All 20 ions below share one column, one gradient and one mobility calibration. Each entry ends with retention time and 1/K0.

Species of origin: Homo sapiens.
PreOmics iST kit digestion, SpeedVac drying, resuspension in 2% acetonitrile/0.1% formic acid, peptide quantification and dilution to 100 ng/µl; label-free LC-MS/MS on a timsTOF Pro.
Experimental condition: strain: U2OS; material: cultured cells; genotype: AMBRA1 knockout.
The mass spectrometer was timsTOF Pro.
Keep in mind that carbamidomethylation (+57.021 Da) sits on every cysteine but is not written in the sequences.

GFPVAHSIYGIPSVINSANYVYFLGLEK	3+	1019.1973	37.2	1.059
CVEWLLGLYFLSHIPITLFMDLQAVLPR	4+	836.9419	47.3	1.074
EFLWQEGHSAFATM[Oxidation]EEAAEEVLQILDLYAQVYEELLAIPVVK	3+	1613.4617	47.1	1.267
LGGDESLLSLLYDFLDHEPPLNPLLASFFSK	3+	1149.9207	47.1	1.167
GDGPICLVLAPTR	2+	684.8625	23.9	0.972
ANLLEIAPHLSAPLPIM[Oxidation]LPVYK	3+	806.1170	36.0	0.970
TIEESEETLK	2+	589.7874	8.8	0.890
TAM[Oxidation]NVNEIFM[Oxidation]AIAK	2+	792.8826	26.0	1.063
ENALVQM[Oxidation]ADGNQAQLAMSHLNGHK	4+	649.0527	18.4	0.888
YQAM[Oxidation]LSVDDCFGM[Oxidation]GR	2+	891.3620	18.5	1.107
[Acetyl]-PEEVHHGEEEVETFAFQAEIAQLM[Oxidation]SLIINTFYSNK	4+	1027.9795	47.1	1.042
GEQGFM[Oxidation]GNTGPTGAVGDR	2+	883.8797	11.2	1.069
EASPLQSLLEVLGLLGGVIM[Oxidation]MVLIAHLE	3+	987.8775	48.0	1.229
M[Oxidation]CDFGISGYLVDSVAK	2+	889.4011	26.9	1.123
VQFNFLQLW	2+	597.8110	39.7	0.897
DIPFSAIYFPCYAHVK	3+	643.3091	29.5	0.946
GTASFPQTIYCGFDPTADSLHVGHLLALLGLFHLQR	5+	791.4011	42.2	1.023
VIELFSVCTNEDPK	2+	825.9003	23.3	1.086
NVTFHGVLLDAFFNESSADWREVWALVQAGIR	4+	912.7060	45.9	1.105
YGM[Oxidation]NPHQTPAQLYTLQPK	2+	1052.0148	16.8	1.230